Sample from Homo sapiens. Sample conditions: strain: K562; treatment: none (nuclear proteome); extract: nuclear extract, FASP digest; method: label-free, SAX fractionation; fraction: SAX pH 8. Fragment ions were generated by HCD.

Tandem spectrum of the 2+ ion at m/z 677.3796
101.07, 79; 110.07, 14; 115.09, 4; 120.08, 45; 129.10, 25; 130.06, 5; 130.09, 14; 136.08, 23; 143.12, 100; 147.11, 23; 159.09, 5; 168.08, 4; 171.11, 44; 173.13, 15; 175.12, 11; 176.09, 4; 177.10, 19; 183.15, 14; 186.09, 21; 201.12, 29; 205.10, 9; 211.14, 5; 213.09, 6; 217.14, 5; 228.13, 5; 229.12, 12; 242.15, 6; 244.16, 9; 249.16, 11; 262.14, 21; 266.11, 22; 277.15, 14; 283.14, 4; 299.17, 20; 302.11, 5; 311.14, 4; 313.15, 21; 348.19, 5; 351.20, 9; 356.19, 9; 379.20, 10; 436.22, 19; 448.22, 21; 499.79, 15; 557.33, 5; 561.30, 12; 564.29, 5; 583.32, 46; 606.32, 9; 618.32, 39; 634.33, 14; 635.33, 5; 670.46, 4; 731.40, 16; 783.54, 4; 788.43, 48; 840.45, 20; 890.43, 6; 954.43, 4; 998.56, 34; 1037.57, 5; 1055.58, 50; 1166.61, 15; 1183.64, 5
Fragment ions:
147.11	y1
262.14	y2
448.22	y3
561.30	y4
618.32	y5
731.40	y6
788.43	y7
998.56	y9
499.79	y9++
1055.58	y10
1183.64	y11
171.11	b2
299.17	b3
356.19	b4
129.10	y1-H2O
130.09	y1-NH3
1037.57	y10-H2O
1166.61	y11-NH3
583.32	y11-H2O++
436.22	b5-NH3
606.32	b7-NH3
143.12	a2
183.15	int(PL-CO)
186.09	int(QG)
211.14	int(PL)
228.13	int(VQ)
302.11	int(WD)
101.07	immonium Q
159.09	immonium W
Candidates: {"AVQGPLGLGLWDK": "99%"}
Modified residues: none
Molecular formula: C63H100N16O17
Mass error: -0.4 ppm
Bond coverage: 10 of 12
From protein: Tonsoku-like protein (TONSL, Q96HA7)
Position in protein: 1317-1329
Neutral mass: 1352.745 Da
Stretches of unproven order: A1-V2, P5-L6